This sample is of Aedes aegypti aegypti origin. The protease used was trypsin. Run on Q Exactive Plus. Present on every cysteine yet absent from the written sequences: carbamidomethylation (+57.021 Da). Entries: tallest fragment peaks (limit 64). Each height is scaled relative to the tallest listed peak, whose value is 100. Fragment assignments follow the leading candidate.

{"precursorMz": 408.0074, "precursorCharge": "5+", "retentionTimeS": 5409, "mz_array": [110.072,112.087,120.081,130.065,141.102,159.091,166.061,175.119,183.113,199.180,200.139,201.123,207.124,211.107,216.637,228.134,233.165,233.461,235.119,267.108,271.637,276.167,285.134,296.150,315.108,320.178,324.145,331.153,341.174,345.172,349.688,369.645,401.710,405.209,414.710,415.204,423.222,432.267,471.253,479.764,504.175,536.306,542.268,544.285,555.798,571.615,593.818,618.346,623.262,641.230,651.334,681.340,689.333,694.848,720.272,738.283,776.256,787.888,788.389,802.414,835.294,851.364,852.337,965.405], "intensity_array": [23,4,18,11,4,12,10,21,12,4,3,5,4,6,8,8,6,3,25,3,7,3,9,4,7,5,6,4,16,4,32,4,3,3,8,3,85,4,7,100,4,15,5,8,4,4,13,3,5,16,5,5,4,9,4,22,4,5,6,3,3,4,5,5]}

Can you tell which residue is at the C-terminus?
R (arginine).

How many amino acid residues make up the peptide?
16 residues long.

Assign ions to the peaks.
110.072: immonium H, 112.087: immonium R-NH3, 120.081: immonium F, 159.091: immonium W, 175.119: y1, 200.139: a2, 207.124: internal-PH-CO, 211.107: b2-NH3, 216.637: y3 2+, 228.134: b2, 233.461: y5 3+, 235.119: internal-PH, 267.108: internal-HE, 285.134: internal-FH, 296.150: internal-HW-CO, 320.178: y7 3+, 324.145: internal-HW, 341.174: y5-NH3 2+, 349.688: y5 2+, 414.710: y6-NH3 2+, 423.222: y6 2+, 432.267: y3, 471.253: y7-NH3 2+, 479.764: y7 2+, 504.175: internal-WSDD, 536.306: y8 2+, 544.285: y4-NH3, 593.818: y9 2+, 651.334: y10 2+, 681.340: y5-NH3, 694.848: y11 2+, 738.283: internal-PHWSDD, 787.888: y12 2+, 788.389: y12 2+ isotope, 965.405: b8

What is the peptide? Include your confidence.
* INPHWSDDILFHETRR - 99%

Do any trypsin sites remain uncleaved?
Missed after R15; count 1.

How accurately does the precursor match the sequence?
Expected m/z 408.0078; deviation -0.9 ppm.

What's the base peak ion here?
m/z 479.764 is assigned as y7 2+, that is, the last 7 residues (LFHETRR), charge 2+.